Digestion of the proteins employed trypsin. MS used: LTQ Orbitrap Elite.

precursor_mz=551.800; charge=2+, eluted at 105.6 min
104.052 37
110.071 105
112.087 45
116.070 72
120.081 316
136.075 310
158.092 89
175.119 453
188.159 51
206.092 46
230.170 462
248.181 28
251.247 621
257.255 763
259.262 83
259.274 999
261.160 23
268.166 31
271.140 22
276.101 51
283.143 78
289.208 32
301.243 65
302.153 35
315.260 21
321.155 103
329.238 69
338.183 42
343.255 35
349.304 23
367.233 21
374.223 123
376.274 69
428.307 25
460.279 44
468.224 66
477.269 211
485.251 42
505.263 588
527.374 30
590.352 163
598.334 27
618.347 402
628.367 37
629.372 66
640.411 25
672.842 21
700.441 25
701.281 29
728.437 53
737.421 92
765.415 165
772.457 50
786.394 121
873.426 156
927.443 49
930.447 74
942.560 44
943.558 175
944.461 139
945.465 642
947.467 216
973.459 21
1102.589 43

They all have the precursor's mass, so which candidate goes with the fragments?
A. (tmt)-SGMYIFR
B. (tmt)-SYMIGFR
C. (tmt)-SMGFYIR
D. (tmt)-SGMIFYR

Option D, (tmt)-SGMIFYR.

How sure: high
Ion assignments:
y1	175.119
y2	338.183
y3	485.251
y4	598.334
y6	786.394
b2	374.223
b3	505.263
b4	618.347
b5	765.415
y1-NH3	158.092
y2-NH3	321.155
y3-NH3	468.224
a1	289.208
a3	477.269
a4	590.352
a5	737.421
parent	1102.589
internal GMI	302.153
imm. M	104.052
imm. R-NH3	112.087
imm. F	120.081
imm. Y	136.075
whole tag	230.170